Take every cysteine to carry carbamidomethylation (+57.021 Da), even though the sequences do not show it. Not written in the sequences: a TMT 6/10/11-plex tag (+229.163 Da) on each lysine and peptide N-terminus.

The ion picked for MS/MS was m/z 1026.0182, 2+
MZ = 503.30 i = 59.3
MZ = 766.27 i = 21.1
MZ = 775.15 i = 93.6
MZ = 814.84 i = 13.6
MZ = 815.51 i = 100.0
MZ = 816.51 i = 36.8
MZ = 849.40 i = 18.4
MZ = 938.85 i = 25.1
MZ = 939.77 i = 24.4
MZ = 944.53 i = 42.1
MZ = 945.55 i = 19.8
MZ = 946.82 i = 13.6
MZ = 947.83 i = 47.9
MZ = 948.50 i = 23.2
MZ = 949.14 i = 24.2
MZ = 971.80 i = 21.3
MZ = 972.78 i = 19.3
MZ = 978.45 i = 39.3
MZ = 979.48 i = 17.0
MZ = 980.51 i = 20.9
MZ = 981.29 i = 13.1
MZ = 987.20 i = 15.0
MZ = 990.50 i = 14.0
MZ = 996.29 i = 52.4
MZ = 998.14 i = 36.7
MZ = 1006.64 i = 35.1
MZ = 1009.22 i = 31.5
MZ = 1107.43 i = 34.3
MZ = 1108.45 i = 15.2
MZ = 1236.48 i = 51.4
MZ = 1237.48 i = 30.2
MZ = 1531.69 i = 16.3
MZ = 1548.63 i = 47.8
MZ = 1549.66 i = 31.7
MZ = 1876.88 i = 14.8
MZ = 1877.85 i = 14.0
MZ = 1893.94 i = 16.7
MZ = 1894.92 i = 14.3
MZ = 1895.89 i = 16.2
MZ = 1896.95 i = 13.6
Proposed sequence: SADCSVEEEPWKR (0.99)
Calculated monoisotopic mass: 2050.0195 Da
Error: +1.1 ppm
Intensity explained: 59%
Backbone bonds with an ion: 6 of 12
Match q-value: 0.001
Protein match: Excitatory amino acid transporter 2 (Slc1a2, P43006)
Residues: 558-570
Observed mass: 2050.022 Da
Assignments: 815.51 y4; 775.15 y10 2+; 503.30 b3; 1236.48 b9; 1548.63 y10; 944.53 y5; 978.45 b7; 816.51 y4 13C; 1107.43 b8; 1549.66 y10 13C; 1237.48 b9 13C; 938.85 b12 2+; 945.55 y5 13C; 849.40 b6; 979.48 b7 13C; 1531.69 y10-NH3; 1108.45 b8 13C; 1876.88 b12; 1877.85 b12 13C

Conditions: Source species: Mus musculus. The sample: method: TMT labelled, phosphopeptide enrichment, LC-MS/MS. Digestion protease: trypsin. Fragmentation was carried out by CID. Fragment tolerance: 0.5 m/z.